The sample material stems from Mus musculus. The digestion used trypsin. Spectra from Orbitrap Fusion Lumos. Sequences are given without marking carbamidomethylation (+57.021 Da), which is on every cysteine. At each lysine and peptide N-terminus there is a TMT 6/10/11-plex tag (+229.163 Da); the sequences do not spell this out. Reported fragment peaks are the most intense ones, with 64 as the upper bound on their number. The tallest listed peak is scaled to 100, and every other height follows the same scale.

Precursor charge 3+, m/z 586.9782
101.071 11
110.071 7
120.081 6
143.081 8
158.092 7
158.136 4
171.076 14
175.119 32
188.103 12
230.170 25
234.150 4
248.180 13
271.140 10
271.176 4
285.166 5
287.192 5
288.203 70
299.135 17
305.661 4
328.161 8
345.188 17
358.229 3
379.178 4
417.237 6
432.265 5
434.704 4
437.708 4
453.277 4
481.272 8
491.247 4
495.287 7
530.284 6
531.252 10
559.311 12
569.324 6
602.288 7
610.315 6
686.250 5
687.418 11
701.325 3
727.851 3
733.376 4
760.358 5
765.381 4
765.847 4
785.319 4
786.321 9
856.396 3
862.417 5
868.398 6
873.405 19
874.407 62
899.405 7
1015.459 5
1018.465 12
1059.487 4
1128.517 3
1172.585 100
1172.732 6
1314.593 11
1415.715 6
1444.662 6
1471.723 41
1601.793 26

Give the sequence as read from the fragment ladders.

The precursor ion (m/z 586.9782, charge 3+) has a neutral mass of 1757.913 Da.

y series (read from the C-terminus; start 19.018, water plus a proton):
y1 175.119: +156.101 = R
y2 288.203: +113.084 = L/I
y? 1415.715: +1127.512 = a stretch of undetermined residues
Subtract the last y ion from the whole peptide (MH+): 343.21 = N with the terminal +229.16

Series: b; read from: N-terminus; start: a proton (1.007):
b2 481.272: +480.265 = a gap, perhaps H + N, after taking off the terminal +229.16
b3 610.315: +129.043 = E
b5 868.398: +258.083 = possibly E + E
b? 1471.723: +603.325 = a stretch of undetermined residues
Spacing between the final b ion and MH+ minus water: 269.19 = a gap, perhaps L/I + R

The complement of y 1415.715 lies 137.06 from b 481.272: H

Partial sequence: NHE[258.083 Da][603.325 Da]LR. Any L could be I.

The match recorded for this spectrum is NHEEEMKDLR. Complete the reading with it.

EE weighs 258.085, for the gap of 258.083.
MK[TMT6plex]D weighs 603.325, for the gap of 603.325.
Calculated mass 1757.914 Da; observed 1757.913 Da.

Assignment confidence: 0.99
Peak labels: 288.203 -> y2 | 1471.723 -> b8 | 175.119 -> y1 | 230.170 -> tag ion | 481.272 -> b2 | 158.092 -> y1-NH3 | 110.071 -> H immonium | 610.315 -> b3 | 1415.715 -> y9 | 868.398 -> b5 | 733.376 -> int EMKD | 453.277 -> a2 | 305.661 -> b3(2+) | 271.176 -> y2-NH3 | 434.704 -> b5(2+) | 727.851 -> b8-NH3(2+)